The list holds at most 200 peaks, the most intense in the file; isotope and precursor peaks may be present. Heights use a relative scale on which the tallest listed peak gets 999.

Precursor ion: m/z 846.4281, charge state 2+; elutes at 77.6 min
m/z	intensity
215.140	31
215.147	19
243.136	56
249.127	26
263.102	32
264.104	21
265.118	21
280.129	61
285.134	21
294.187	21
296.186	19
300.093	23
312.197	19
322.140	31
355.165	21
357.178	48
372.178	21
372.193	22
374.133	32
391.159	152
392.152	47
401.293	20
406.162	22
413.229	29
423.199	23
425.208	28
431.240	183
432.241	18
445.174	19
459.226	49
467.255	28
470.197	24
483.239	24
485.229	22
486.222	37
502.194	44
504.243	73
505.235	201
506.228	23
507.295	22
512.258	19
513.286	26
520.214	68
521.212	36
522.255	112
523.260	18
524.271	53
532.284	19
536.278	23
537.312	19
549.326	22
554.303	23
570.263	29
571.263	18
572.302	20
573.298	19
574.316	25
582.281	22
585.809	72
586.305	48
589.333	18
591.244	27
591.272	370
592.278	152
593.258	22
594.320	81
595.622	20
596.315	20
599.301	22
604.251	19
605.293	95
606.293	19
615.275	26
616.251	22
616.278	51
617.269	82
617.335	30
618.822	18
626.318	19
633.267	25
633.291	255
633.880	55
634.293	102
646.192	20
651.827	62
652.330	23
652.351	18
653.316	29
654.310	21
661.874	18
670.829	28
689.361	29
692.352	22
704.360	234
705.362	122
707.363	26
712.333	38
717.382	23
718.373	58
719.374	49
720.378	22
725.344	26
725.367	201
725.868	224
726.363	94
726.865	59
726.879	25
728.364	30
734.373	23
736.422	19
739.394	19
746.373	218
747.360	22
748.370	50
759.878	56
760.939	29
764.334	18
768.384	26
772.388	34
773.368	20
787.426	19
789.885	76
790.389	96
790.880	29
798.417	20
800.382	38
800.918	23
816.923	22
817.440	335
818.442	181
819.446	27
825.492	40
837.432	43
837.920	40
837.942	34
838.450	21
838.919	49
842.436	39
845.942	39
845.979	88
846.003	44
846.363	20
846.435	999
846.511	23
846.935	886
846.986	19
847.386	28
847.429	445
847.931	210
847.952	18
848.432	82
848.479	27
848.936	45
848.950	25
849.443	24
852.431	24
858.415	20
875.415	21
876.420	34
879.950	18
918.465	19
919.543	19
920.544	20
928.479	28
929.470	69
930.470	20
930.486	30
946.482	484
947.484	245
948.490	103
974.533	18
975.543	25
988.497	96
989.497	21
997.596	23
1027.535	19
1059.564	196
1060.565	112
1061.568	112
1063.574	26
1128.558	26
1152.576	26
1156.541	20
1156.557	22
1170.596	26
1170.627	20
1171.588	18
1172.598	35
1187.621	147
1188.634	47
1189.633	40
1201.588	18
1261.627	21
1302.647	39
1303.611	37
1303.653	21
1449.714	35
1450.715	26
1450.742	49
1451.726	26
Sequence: LEFDQIEILC[Carbamidomethyl]HFK
Confidence in the match: 99%
Runners-up: none found
Modifications: carbamidomethylation on C10; Theoretical neutral mass: 1690.8389 Da; Precursor mass error: +1.6 ppm; Share of listed intensity explained: 50%; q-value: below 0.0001
Marked peaks:
ion	m/z
a2	215.140
b2	243.136
internal FD	263.102
internal HF	285.134
y2	294.187
internal DQI	357.178
b3-H2O	372.193
internal FDQ	391.159
y3-H2O	413.229
y3	431.240
y3 isotope	432.241
internal DQIE	486.222
internal FDQI	504.243
b4	505.235
y9-NH3 2+	585.809
y9-NH3 2+ isotope	586.305
y4	591.272
y4 isotope	592.278
y9 2+	594.320
a5	605.293
a5 isotope	606.293
b5-H2O	615.275
b5-NH3	616.251
b5	633.291
b5 isotope	634.293
y10 2+	651.827
y10 2+ isotope	652.330
y5	704.360
y5 isotope	705.362
a6	718.373
a6 isotope	719.374
a6 2nd isotope	720.378
y11 2+	725.367
y11 2+ isotope	725.868
y11 2+ 2nd isotope	726.363
y11 2+ 3rd isotope	726.865
b6-H2O	728.364
b6	746.373
b12 2+	773.368
y12 2+	789.885
y12 2+ isotope	790.389
y6	817.440
y6 isotope	818.442
y6 2nd isotope	819.446
precursor-H2O 2+	837.432
precursor-NH3 2+	837.920
b7	875.415
y7-H2O	928.479
y7-NH3	929.470
y7-NH3 isotope	930.470
y7	946.482
y7 isotope	947.484
y7 2nd isotope	948.490
b8	988.497
b8 isotope	989.497
y8	1059.564
y8 isotope	1060.565
y8 2nd isotope	1061.568
y9-NH3	1170.596
y9	1187.621
y9 isotope	1188.634
y9 2nd isotope	1189.633
b10	1261.627
y10	1302.647
y10 isotope	1303.653
y11	1449.714
y11 isotope	1450.715
y11 2nd isotope	1451.726

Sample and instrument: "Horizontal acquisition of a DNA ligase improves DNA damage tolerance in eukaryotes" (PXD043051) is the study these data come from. Material from Adineta vaga was analysed. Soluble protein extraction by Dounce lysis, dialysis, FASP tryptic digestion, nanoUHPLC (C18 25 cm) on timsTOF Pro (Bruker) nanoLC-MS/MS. Recorded for this sample: material: whole animal soluble protein extract. The sample was digested using trypsin. MS used: timsTOF Pro.